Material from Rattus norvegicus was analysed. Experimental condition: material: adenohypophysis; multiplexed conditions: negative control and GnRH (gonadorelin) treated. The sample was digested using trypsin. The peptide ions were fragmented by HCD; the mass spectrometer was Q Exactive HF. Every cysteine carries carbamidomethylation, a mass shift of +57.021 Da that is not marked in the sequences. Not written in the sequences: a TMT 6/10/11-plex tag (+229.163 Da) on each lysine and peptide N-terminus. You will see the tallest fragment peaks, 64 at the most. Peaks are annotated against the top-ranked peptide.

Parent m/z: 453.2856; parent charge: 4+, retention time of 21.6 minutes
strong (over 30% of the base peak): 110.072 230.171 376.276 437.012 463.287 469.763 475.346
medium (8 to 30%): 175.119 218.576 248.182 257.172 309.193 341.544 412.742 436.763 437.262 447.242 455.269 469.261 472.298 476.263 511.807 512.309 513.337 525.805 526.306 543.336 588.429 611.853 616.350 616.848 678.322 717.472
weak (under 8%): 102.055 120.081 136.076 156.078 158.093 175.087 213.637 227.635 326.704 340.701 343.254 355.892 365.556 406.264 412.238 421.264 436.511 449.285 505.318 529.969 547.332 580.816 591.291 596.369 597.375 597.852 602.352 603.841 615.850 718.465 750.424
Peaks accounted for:
376.276  y1 +K
475.346  y2 +V
588.429  y3 +I
717.472  y4 +E
227.635  b2++ +SH
406.264  b3++ +K
463.287  b4++ +N
309.193  b4+++
511.807  b5++ +P
341.544  b5+++
547.332  b6++ +A
611.853  b7++ +E
102.055  imm. E
110.072  imm. H
230.171  cleaved tag
512.309  b5++ isotope
Peptide: SHKNPAEIVK
Probability correct: 99%
Formula: C73[13C]12H143N18[15N]3O21 | Theoretical neutral mass: 1809.1081 Da | Matched intensity: 43% | Bonds covered: 8 of 9 | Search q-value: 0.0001 | Order not fixed by the main ion series: S1-H2